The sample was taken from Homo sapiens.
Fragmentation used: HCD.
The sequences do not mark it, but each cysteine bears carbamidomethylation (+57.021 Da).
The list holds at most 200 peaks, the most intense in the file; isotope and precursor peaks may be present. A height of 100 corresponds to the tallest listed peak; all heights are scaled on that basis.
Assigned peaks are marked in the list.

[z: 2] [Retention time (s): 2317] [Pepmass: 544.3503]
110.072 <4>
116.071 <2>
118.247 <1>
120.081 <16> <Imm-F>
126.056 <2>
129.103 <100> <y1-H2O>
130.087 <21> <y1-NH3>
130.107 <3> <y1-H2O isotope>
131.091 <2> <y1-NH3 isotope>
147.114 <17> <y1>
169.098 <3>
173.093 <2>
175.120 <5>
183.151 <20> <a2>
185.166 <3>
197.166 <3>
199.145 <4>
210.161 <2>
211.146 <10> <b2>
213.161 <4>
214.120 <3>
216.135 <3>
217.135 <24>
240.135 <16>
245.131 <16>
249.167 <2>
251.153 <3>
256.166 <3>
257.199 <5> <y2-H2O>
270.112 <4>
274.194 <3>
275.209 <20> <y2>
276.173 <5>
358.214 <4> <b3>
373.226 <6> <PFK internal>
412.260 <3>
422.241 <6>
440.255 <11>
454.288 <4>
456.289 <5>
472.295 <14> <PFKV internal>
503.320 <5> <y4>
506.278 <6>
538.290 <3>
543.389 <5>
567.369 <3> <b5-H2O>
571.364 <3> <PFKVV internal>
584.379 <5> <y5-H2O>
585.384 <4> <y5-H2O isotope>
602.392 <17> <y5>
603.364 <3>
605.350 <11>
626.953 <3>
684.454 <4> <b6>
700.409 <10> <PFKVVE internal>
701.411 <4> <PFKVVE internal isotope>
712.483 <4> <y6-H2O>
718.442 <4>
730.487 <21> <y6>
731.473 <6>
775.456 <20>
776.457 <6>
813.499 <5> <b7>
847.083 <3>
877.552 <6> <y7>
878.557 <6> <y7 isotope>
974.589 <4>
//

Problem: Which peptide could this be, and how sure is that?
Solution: LPFKVVEKK
Estimated probability: 99%

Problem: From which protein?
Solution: Endoplasmic reticulum chaperone BiP (HSPA5, P11021), residues 115 to 123.

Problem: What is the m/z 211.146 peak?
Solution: The annotation at m/z 211.146 is b2, which stands for the first 2 residues (LP), charge 1+.

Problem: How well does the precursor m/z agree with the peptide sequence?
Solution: A theoretical m/z of 544.3473 puts the error at +5.4 ppm.

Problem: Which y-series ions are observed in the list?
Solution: y1, y2, y4, y5, y6 and y7.